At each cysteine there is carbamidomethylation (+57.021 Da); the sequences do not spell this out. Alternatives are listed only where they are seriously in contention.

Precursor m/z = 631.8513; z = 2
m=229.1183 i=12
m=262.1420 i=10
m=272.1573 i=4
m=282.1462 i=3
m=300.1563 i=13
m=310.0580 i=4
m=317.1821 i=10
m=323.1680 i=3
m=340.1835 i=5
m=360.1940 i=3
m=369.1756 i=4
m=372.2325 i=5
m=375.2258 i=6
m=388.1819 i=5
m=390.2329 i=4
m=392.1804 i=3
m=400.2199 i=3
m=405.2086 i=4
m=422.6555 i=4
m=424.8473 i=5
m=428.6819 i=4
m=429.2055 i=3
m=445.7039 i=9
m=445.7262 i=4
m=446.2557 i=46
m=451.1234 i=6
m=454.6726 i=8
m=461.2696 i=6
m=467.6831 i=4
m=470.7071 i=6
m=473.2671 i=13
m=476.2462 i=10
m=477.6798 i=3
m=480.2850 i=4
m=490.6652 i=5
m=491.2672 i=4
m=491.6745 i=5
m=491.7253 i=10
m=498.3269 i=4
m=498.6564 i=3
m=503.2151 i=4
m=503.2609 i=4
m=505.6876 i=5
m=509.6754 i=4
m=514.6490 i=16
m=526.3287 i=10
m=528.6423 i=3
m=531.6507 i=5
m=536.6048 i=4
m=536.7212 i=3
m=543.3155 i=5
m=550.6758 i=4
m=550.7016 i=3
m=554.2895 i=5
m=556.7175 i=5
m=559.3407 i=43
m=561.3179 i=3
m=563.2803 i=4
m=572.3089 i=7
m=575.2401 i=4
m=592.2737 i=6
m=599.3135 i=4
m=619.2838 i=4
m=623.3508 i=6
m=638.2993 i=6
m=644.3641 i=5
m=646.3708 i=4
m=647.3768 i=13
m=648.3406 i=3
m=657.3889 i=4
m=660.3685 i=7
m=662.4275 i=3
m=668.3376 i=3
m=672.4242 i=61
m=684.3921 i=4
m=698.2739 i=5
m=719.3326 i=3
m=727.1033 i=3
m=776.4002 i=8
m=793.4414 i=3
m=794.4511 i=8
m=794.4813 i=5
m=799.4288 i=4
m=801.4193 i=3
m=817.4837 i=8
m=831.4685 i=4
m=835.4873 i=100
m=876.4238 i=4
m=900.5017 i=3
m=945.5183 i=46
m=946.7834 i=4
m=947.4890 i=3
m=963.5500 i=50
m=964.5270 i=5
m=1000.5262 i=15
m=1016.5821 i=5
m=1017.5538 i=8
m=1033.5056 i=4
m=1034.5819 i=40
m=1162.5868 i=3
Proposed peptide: DLAQYLLALDK
Assignment confidence: high, 99%
Chemical formula: C58H95N13O18
Monoisotopic mass: 1261.6918 Da
Precursor error: -3.0 ppm
Share of listed intensity explained: 50%
Measured neutral mass: 1261.688 Da
Residues the ladder does not order: D1-L2, D10-K11
Labelled peaks: 229.1183 = b(2); 262.1420 = y(2); 272.1573 = a(3); 282.1462 = b(3)-18; 300.1563 = b(3); 375.2258 = y(3); 405.2086 = int(QYL); 446.2557 = y(4); 473.2671 = y(8)-18^2; 476.2462 = int(LAQY); 559.3407 = y(5); 623.3508 = precursor-17^2; 672.4242 = y(6); 799.4288 = b(7)-18; 817.4837 = y(7)-18; 835.4873 = y(7); 963.5500 = y(8); 1016.5821 = y(9)-18; 1017.5538 = y(9)-17; 1034.5819 = y(9)

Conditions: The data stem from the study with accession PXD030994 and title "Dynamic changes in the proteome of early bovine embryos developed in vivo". Source organism: Bos taurus. Embryo pools lysed, reduced, alkylated and Trypsin/LysC digested with PreOmics iST kit; one embryo-equivalent (~300 ng) on Aurora C18 nanoLC column, 120 min gradient, timsTOF Pro DDA-PASEF; spectral counting quantification. The sample: strain: Holstein (donor dams); material: pooled embryos; setting: developed in vivo; time: 8-12 cell stage. The sample was digested using trypsin. Instrument | timsTOF Pro.